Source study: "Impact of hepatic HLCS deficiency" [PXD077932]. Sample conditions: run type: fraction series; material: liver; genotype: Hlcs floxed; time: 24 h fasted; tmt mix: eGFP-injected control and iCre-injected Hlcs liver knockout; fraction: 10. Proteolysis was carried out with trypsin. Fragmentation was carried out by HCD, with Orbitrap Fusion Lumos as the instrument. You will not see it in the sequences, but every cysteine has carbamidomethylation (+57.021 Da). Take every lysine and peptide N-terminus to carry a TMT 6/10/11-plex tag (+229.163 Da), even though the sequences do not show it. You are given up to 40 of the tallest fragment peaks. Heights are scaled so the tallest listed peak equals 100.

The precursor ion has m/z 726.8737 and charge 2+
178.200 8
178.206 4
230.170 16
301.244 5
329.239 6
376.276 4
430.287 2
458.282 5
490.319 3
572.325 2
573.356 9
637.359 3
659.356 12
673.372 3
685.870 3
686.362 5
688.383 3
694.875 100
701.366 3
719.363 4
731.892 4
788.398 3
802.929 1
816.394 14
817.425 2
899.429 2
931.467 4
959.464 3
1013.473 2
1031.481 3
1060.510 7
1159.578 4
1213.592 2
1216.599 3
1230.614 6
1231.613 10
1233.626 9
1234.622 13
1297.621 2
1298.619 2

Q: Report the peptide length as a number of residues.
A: 8 residues long.

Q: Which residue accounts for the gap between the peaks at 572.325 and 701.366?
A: The two peaks differ by 129.041; this matches glutamate (E), residue mass 129.043.

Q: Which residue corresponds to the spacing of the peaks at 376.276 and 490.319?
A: Gap of 114.043 observed, consistent with residue mass 114.043 for asparagine (N).

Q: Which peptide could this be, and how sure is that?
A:
* VENEDM(ox)NK: 0.99

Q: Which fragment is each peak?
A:
  376.276 y1
  490.319 y2
  637.359 y3
  329.239 b1
  458.282 b2
  572.325 b3
  701.366 b4
  816.394 b5
  573.356 y3-CH4SO
  688.383 y4-CH4SO
  817.425 y5-CH4SO
  931.467 y6-CH4SO
  1060.510 y7-CH4SO
  899.429 b6-CH4SO
  1013.473 b7-CH4SO
  301.244 a1
  430.287 a2
  673.372 a4
  788.398 a5
  694.875 prec-CH4SO^2
  230.170 whole tag

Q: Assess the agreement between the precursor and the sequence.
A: theoretical_mz=726.8739; error=-0.2 ppm.

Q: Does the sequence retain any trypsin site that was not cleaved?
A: Zero.

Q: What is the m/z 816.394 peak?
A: Peak at m/z 816.394, assigned b5: the first 5 residues (VENED), charge 1+.

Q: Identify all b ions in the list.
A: b1, b2, b3, b4 and b5.